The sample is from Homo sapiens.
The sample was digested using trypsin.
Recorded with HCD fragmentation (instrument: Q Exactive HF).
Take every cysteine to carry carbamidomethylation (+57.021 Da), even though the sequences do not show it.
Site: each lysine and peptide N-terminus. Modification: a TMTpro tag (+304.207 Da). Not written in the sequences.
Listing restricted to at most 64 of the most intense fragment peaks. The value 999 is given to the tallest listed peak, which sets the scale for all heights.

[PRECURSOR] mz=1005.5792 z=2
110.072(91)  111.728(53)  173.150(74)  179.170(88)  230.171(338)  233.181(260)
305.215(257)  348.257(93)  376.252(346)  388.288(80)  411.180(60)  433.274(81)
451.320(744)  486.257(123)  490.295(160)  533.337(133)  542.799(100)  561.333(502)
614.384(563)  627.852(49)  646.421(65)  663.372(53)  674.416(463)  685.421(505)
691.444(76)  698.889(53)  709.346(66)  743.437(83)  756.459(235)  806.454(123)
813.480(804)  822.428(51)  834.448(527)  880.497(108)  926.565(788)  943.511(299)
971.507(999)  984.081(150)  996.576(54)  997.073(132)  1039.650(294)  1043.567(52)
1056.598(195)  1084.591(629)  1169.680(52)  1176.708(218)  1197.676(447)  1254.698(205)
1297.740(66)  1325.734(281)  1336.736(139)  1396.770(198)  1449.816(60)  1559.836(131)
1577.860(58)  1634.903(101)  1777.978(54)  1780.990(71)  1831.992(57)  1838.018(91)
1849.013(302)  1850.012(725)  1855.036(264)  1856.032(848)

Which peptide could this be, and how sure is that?
AGGALCHILGAAYK (confidence 99%)

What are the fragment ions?
110.072 -> imm(H); 305.215 -> intact tag; 348.257 -> a1; 376.252 -> b1; 411.180 -> internal LCH; 433.274 -> b2; 451.320 -> y1; 486.257 -> b7²⁺; 490.295 -> b3; 533.337 -> a4; 542.799 -> b8²⁺; 561.333 -> b4; 614.384 -> y2; 627.852 -> b10²⁺; 646.421 -> a5; 663.372 -> b11²⁺; 674.416 -> b5; 685.421 -> y3; 698.889 -> b12²⁺; 756.459 -> y4; 806.454 -> a6; 813.480 -> y5; 834.448 -> b6; 926.565 -> y6; 943.511 -> a7; 971.507 -> b7; 996.576 -> precursor-H2O²⁺; 997.073 -> precursor-NH3²⁺; 1039.650 -> y7; 1056.598 -> a8; 1084.591 -> b8; 1169.680 -> a9; 1176.708 -> y8; 1197.676 -> b9; 1254.698 -> b10; 1297.740 -> a11; 1325.734 -> b11; 1336.736 -> y9; 1396.770 -> b12; 1449.816 -> y10; 1559.836 -> b13; 1634.903 -> y13